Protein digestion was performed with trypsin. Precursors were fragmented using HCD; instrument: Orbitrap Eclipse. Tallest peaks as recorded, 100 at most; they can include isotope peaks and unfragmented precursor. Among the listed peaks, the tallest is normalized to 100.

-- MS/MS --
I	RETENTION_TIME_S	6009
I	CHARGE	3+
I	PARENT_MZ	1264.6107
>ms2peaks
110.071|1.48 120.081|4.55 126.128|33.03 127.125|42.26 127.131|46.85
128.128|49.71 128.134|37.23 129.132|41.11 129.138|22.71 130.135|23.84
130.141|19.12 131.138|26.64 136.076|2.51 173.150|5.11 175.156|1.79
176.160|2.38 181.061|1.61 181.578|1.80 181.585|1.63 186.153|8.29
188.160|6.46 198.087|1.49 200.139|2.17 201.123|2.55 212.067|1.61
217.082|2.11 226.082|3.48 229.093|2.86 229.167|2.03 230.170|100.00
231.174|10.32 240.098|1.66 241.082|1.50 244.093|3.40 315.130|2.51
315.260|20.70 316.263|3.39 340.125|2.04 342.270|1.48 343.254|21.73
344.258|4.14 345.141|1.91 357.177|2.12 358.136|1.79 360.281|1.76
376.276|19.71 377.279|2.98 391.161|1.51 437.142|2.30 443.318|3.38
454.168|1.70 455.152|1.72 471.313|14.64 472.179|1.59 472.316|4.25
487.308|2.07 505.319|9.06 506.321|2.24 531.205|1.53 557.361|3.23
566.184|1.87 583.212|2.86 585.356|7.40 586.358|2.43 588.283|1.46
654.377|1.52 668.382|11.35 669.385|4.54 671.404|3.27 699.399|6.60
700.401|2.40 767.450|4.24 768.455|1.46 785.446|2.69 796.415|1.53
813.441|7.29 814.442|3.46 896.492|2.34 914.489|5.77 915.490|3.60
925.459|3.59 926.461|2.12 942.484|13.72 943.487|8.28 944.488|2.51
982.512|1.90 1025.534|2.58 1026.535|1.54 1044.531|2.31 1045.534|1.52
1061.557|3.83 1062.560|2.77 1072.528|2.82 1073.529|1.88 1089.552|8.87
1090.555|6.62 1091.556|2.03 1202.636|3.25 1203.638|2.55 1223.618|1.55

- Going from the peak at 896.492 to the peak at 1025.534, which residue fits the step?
  It works out to 129.042, which fits glutamate (E) (residue mass 129.043).

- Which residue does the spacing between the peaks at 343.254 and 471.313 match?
  For a gap of 128.059, the match is glutamine (Q), with residue mass 128.059.

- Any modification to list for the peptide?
  Yes, it carries a TMT 6/10/11-plex tag on the N-terminus, phosphorylation on S20 and a TMT 6/10/11-plex tag on K27.

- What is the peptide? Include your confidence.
  1) [TMT6plex]-IQNNNEFISEQADIENIRNS[Phospho]QEEVYEK[TMT6plex], secure

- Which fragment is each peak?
  376.276 is y1; 505.319 is y2; 668.382 is y3; 767.450 is y4; 896.492 is y5; 1025.534 is y6; 343.254 is b1; 471.313 is b2; 585.356 is b3; 699.399 is b4; 813.441 is b5; 942.484 is b6; 1089.552 is b7; 1202.636 is b8; 487.308 is y2-H2O; 796.415 is b5-NH3; 925.459 is b6-NH3; 1072.528 is b7-NH3; 315.260 is a1; 443.318 is a2; 557.361 is a3; 671.404 is a4; 785.446 is a5; 914.489 is a6; 1061.557 is a7; 201.123 is IS internal; 217.082 is SE internal; 226.082 is NE-H2O internal; 229.093 is NN internal; 244.093 is NE internal; 315.130 is QAD internal; 340.125 is NNE-H2O internal; 345.141 is SEQ internal; 357.177 is IEN internal; 358.136 is NNE internal; 391.161 is NEF internal; 472.179 is NNNE internal; 120.081 is immonium F; 136.076 is immonium Y; 230.170 is cleaved tag; 126.128 is tag reporter; 127.125 is tag reporter; 127.131 is tag reporter; 128.128 is tag reporter; 128.134 is tag reporter; 129.132 is tag reporter; 129.138 is tag reporter; 130.135 is tag reporter; 130.141 is tag reporter; 131.138 is tag reporter; 231.174 is cleaved tag+i; 316.263 is a1+i; 344.258 is b1+i; 377.279 is y1+i; 472.316 is b2+i; 506.321 is y2+i; 586.358 is b3+i; 669.385 is y3+i; 700.401 is b4+i; 768.455 is y4+i; 814.442 is b5+i; 915.490 is a6+i; 926.461 is b6-NH3+i; 943.487 is b6+i; 944.488 is b6+2i; 1026.535 is y6+i; 1062.560 is a7+i; 1073.529 is b7-NH3+i; 1090.555 is b7+i; 1091.556 is b7+2i; 1203.638 is b8+i